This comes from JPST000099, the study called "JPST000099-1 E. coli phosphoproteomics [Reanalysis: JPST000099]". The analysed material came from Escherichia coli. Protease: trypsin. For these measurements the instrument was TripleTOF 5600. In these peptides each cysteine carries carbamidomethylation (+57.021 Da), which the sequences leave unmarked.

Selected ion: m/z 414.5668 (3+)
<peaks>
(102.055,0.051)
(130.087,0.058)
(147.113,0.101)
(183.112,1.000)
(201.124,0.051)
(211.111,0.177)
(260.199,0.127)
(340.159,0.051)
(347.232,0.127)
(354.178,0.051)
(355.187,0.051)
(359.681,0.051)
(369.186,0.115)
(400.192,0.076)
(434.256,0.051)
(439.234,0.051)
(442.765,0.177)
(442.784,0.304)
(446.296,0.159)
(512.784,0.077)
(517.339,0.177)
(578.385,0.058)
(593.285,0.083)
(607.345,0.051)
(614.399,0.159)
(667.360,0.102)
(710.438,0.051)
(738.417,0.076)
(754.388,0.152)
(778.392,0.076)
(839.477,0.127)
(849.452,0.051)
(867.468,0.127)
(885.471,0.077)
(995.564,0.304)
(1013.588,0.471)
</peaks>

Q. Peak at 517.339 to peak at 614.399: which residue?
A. Measured gap 97.060 versus residue mass 97.053: a match to proline (P).

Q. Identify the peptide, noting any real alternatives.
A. EVENRPAVSLK 99%

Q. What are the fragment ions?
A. y1+ at 147.113, y2+ at 260.199, y3+ at 347.232, y4+ at 446.296, y5+ at 517.339, y6+ at 614.399, y8++ at 442.765, y9+ at 1013.588, y1-NH3+ at 130.087, y8-NH3++ at 434.256, y9-H2O+ at 995.564, b2-H2O+ at 211.111, b3-H2O+ at 340.159, b6-H2O++ at 354.178, b7-H2O+ at 778.392, b8-H2O++ at 439.234, a1+ at 102.055, a2+ at 201.124

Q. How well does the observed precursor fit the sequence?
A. The computed m/z is 414.5665; the error is therefore +0.8 ppm.

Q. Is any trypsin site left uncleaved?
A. No site was missed.

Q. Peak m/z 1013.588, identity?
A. You are looking at y9+ at m/z 1013.588, which corresponds to the last 9 residues (ENRPAVSLK), charge 1+.

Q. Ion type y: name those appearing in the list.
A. y1, y2, y3, y4, y5, y6, y8 and y9.